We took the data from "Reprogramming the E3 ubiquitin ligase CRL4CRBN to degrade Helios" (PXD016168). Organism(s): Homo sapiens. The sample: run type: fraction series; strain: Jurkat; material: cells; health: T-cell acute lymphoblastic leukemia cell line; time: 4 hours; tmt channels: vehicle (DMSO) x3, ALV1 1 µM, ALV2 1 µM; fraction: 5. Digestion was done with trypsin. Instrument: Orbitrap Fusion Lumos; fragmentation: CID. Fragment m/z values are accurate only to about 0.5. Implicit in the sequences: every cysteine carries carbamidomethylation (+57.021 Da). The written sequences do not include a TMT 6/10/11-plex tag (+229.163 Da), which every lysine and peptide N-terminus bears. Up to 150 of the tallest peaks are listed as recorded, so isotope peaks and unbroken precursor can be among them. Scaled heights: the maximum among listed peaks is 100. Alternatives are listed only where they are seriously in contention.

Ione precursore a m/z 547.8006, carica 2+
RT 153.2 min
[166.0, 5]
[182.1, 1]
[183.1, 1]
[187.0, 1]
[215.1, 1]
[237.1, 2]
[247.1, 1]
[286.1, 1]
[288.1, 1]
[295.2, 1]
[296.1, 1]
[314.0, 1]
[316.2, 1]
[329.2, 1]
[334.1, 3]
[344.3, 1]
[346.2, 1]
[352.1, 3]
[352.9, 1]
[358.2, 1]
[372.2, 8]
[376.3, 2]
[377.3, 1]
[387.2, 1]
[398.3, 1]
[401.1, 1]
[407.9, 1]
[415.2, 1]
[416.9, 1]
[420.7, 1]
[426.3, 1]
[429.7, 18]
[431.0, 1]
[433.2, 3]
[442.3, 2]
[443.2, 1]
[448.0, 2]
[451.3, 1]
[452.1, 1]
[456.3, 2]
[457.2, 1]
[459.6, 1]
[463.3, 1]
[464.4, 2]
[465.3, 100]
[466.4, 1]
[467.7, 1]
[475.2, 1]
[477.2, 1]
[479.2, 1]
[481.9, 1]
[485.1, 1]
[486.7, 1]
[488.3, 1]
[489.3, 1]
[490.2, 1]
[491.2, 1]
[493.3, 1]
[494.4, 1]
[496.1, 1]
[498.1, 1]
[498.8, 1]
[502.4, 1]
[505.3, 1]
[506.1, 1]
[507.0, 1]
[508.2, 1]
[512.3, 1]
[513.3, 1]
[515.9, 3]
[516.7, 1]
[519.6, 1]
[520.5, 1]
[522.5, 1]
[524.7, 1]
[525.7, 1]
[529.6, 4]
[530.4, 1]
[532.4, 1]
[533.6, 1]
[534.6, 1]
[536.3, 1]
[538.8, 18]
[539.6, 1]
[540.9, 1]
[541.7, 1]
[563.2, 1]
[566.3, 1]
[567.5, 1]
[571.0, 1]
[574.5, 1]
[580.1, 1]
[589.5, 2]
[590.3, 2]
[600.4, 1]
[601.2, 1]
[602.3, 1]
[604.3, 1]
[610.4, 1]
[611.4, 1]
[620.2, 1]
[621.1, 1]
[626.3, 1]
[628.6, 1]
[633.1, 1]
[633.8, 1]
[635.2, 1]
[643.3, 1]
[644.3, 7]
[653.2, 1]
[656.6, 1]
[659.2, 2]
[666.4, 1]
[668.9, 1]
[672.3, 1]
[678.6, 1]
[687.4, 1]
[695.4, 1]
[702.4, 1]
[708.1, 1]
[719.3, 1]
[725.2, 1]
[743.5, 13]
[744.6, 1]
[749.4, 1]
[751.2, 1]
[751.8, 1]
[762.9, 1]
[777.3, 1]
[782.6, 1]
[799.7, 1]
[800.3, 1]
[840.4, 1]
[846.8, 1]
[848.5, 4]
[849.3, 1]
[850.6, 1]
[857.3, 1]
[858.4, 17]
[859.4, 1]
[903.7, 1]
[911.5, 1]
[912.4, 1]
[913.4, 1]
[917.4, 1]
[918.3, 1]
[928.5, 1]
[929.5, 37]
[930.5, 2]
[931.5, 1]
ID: VLSDVDAF, secure
Elemental formula: C47[13C]4H80N9[15N]O16
Explained intensity: 36%
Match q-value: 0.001
Protein match: Exportin-5 (XPO5, Q9HAV4)
Residues: 688-695
Protein's organism: Homo sapiens
Observed mass: 1093.587 Da
Order not fixed by the main ion series: V1-L2, S3-D4
Peak assignments: 166.0 [y1]; 237.1 [y2]; 334.1 [y3-H2O]; 352.1 [y3]; 433.2 [y4-H2O]; 442.3 [b2]; 443.2 [b2+i]; 538.8 [p-H2O(2+)]; 644.3 [b4]; 743.5 [b5]; 744.6 [b5+i]; 858.4 [b6]; 859.4 [b6+i]; 929.5 [b7]; 930.5 [b7+i]